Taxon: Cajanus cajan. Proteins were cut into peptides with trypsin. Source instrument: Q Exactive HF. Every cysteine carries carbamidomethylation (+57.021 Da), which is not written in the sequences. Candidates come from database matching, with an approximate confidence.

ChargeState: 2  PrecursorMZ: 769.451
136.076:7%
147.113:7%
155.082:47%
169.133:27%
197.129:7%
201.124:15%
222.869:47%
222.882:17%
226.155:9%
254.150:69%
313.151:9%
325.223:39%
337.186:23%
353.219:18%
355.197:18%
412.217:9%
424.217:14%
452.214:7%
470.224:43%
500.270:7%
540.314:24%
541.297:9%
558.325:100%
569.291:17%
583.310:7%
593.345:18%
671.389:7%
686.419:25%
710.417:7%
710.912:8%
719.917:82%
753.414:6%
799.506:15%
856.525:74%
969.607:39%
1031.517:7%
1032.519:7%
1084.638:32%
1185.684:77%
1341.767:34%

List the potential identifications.
VPGVTDIGLKPTNVK - high, 99%

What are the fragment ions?
147.113 y_1 | 558.325 y_5 | 686.419 y_6 | 799.506 y_7 | 856.525 y_8 | 969.607 y_9 | 1084.638 y_10 | 1185.684 y_11 | 593.345 y_11^2 | 1341.767 y_13 | 671.389 y_13^2 | 719.917 y_14^2 | 197.129 b_2 | 254.150 b_3 | 353.219 b_4 | 569.291 b_6 | 540.314 y_5-H2O | 541.297 y_5-NH3 | 710.912 y_14-H2O^2 | 169.133 a_2 | 226.155 a_3 | 325.223 a_4 | 155.082 internal-PG | 201.124 internal-VT | 313.151 internal-PTN | 355.197 internal-PGVT | 412.217 internal-PTNV | 470.224 internal-PGVTD | 583.310 internal-PGVTDI